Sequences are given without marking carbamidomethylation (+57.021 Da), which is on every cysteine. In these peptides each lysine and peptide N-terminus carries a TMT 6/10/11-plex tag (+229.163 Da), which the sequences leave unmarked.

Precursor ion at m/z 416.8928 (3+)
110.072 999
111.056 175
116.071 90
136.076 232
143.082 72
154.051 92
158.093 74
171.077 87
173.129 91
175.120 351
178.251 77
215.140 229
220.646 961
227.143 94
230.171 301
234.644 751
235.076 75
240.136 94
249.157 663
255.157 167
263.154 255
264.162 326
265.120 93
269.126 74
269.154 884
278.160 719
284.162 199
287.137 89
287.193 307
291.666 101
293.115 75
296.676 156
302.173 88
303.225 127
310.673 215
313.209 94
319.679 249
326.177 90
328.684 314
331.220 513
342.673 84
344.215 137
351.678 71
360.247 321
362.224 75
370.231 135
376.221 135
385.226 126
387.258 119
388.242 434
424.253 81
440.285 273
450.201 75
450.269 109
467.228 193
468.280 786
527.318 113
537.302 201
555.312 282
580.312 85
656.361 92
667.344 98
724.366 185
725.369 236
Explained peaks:
* 110.07 = H immonium
* 136.08 = Y immonium
* 158.09 = y1-NH3
* 175.12 = y1
* 230.17 = intact tag
* 263.15 = b3++
* 287.14 = y2-NH3
* 287.19 = b1
* 291.67 = b4++
* 326.18 = b5-H2O++
* 360.25 = a2
* 370.23 = b2-H2O
* 388.24 = b2
* 450.20 = y3-NH3
* 467.23 = y3
* 580.31 = y4
* 667.34 = y5
* 724.37 = y6
Likeliest peptide: GTHGSLYER
Conf.: 0.99
Mods: only the fixed ones
Error: +8.3 ppm
Intensity explained: 29%
Cleavages seen: 7 of 8
Protein match: ABC transporter related (Dhaf_0112, B8FZ98)
Protein's organism: Desulfitobacterium hafniense
Neutral mass: 1247.657 Da
Residues the ladder does not order: Y7-E8

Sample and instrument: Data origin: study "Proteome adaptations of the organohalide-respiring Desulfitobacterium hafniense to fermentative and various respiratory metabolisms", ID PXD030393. The specimen is from Desulfitobacterium hafniense DCB-2. Recorded for this sample: strain: DCB-2; material: cells; extract: OFF-Gel peptide fraction; fraction: 09. Proteolytic enzyme: trypsin. Instrument: Orbitrap Fusion Lumos, HCD.